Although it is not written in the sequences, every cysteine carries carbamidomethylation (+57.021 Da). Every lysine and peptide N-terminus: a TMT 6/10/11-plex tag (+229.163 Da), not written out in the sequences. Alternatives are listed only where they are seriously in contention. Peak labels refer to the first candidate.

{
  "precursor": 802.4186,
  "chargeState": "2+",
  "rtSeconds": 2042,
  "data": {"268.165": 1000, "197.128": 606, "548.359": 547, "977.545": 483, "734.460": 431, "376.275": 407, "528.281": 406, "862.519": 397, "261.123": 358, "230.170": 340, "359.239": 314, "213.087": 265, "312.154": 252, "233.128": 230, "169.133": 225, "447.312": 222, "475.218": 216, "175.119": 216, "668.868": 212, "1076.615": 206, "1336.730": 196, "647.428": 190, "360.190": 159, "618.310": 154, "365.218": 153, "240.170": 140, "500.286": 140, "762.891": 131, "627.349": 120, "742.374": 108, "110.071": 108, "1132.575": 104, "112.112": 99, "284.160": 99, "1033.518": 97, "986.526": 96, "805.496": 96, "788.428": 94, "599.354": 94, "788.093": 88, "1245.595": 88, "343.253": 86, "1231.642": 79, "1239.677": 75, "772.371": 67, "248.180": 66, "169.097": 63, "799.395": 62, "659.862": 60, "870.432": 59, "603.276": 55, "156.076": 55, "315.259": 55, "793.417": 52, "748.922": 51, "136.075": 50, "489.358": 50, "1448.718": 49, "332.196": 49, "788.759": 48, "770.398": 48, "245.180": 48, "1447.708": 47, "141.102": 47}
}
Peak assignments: y1+ at 175.119; y3+ at 359.239; y10+ at 986.526; b1+ at 343.253; b3+ at 618.310; b8+ at 1033.518; b10+ at 1245.595; a1+ at 315.259; precursor-H2O++ at 793.417; cleaved tag at 230.170
Sequences that fit:
#1 LCDTGSGIPDAIR - 0.90
Calculated monoisotopic mass: 1602.8238 Da
Share of listed intensity explained: 13%
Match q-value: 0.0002
Order not shown by the fragments: C2-D3, T4-I8, P9-D10, A11-I12

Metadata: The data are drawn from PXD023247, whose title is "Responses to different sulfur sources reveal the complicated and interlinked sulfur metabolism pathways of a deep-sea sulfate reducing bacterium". The sample material stems from Oceanidesulfovibrio marinus. Recorded for this sample: run type: fraction series; strain: CS1; material: cells. The proteins were cleaved with trypsin. Fragmentation: HCD; instrument: Q Exactive Plus.